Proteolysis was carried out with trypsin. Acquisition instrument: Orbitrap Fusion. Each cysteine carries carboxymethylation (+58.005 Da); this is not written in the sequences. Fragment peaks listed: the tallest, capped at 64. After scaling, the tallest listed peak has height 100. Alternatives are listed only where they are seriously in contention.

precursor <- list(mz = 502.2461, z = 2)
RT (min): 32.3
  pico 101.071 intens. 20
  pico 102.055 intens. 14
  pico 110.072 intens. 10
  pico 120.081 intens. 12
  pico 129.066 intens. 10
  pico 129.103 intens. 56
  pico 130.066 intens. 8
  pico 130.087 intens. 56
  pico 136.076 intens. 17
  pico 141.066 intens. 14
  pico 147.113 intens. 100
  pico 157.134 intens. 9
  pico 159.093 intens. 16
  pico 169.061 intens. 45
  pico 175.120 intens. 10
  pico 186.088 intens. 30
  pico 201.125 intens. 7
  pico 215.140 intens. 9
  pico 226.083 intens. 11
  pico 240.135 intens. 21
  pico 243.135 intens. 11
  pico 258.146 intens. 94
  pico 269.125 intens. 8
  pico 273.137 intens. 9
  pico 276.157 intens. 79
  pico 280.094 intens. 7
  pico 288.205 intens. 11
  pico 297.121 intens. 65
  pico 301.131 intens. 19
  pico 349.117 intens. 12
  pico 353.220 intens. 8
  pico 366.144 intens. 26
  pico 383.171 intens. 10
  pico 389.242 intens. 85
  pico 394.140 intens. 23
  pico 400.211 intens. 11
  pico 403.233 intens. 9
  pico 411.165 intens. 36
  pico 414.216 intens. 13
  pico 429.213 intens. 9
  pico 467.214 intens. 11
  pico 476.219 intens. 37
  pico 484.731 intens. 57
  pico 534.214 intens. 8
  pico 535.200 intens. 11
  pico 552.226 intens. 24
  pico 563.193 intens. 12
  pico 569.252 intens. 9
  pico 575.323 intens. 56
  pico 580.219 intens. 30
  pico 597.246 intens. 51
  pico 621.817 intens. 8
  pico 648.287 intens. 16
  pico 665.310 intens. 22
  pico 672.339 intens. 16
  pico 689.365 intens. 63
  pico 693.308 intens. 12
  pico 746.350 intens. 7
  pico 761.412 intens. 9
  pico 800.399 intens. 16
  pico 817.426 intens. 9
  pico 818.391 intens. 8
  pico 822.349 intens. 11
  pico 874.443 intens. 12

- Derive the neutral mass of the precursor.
  1002.478 Da, found by subtracting 1.00728 from the m/z and multiplying the difference by 2.

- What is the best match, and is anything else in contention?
  EGQNWLEK
Match confidence: near certain, 99%

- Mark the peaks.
  imm. Q = 101.071; a1 = 102.055; y1-H2O = 129.103; y1-NH3 = 130.087; y1 = 147.113; imm. W = 159.093; b2-H2O = 169.061; int(GQ) = 186.088; int(LE-CO) = 215.140; int(LE) = 243.135; y2-H2O = 258.146; int(NW-CO) = 273.137; y2 = 276.157; b3-H2O = 297.121; int(NW) = 301.131; y3 = 389.242; y6-H2O²⁺ = 400.211; b4-H2O = 411.165; int(NWL) = 414.216; y7-NH3²⁺ = 429.213; y4 = 575.323; b5-H2O = 597.246; y5-NH3 = 672.339; y5 = 689.365; y6-NH3 = 800.399; y6 = 817.426; y7 = 874.443

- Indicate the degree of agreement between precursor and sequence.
  Calc. m/z 502.2458, error +0.6 ppm.